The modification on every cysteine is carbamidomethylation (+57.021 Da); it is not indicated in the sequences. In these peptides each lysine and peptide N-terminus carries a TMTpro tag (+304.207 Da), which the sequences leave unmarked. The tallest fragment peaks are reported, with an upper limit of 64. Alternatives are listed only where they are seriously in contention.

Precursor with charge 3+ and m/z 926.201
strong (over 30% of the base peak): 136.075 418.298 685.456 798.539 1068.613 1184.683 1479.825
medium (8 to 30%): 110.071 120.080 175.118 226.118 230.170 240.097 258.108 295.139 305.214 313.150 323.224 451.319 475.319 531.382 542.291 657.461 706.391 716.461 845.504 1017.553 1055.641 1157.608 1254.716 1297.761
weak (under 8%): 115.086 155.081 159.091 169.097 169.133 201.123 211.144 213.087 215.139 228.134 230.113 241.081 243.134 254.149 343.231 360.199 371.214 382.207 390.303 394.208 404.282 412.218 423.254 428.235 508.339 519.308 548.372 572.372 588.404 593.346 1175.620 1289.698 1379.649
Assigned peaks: 175.118 y1 +R; 360.199 y4 +GAG; 1068.613 y11; 1254.716 y13 +SV; 1479.825 y15 +PQ; 418.298 b1 +L; 475.319 b2 +G; 572.372 b3 +P; 685.456 b4 +L; 798.539 b5 +L; 1055.641 b7 +EQ; 1184.683 b8 +E; 1297.761 b9 +I; 390.303 a1; 657.461 a4; 155.081 int GP; 211.144 int PL; 215.139 int TL; 226.118 int PQ; 228.134 int VQ; 230.113 int QT; 240.097 int EQ-H2O; 243.134 int LE; 254.149 int VPG; 258.108 int EQ; 295.139 int PQS-H2O; 313.150 int PQS; 382.207 int PGVQ; 412.218 int PQSV; 305.214 whole tag
Best candidate: LGPLLEQEIPQSVPGVQTLLGAGR 0.99
Modifications: only the fixed ones; Formula: C118[13C]7H211N31[15N]2O37; Monoisotopic mass: 2775.5819 Da

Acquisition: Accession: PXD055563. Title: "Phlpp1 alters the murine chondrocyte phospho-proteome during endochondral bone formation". Organism(s): Mus musculus. Recorded for this sample: material: chondrocytes; extract: total protein (unenriched); fraction: 02. The peptides come from proteins digested with trypsin. The experiment used Orbitrap Fusion Lumos as its mass spectrometer.